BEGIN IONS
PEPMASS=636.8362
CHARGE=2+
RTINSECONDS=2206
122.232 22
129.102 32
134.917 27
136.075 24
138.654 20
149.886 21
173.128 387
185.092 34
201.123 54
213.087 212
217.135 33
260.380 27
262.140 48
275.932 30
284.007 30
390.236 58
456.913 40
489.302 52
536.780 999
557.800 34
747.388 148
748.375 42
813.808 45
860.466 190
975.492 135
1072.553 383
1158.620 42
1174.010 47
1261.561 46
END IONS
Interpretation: SLPDIEEVKDK (confidence 99%)
Precursor error: -2.4 ppm
Matched intensity: 84%
Stretches of unproven order: S1-L2, D10-K11
Peak assignments: 129.102 (y1-H2O) | 173.128 (a2) | 185.092 (PD-CO internal) | 201.123 (b2) | 213.087 (PD internal) | 262.140 (y2) | 390.236 (y3) | 489.302 (y4) | 536.780 (y9(2+)) | 747.388 (y6) | 860.466 (y7) | 975.492 (y8) | 1072.553 (y9)

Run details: Source organism: Homo sapiens. The data were collected using HCD fragmentation.